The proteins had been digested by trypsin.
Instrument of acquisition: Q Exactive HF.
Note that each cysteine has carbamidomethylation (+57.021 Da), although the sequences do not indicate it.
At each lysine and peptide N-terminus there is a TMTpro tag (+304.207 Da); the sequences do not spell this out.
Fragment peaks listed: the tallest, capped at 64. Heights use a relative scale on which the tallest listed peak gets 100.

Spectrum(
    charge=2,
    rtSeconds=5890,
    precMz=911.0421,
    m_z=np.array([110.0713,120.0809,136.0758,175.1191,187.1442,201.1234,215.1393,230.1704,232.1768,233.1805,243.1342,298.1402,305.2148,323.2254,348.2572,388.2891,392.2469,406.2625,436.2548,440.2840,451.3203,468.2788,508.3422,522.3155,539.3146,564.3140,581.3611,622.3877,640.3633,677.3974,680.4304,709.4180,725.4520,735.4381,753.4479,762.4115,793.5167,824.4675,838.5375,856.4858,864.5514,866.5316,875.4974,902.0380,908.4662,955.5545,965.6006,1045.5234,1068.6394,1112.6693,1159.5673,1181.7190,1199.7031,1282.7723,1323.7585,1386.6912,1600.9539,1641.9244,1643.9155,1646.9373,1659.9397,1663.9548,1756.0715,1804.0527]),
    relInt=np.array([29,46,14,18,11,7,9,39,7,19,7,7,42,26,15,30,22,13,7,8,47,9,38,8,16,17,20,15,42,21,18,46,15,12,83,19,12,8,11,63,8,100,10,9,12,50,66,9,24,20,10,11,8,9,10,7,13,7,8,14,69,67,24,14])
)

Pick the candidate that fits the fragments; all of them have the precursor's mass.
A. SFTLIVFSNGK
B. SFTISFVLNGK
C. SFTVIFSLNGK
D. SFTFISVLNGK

A fits best.

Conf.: 0.99
Explained peaks: 120.0809 is immonium F | 187.1442 is int TL-CO | 215.1393 is int TL | 305.2148 is whole tag | 392.2469 is b1 | 451.3203 is y1 | 508.3422 is y2 | 539.3146 is b2 | 622.3877 is y3 | 640.3633 is b3 | 709.4180 is y4 | 725.4520 is a4 | 735.4381 is b4-H2O | 753.4479 is b4 | 838.5375 is a5 | 856.4858 is y5 | 866.5316 is b5 | 902.0380 is precursor-H2O^2 | 955.5545 is y6 | 965.6006 is b6 | 1068.6394 is y7 | 1112.6693 is b7 | 1181.7190 is y8 | 1199.7031 is b8 | 1282.7723 is y9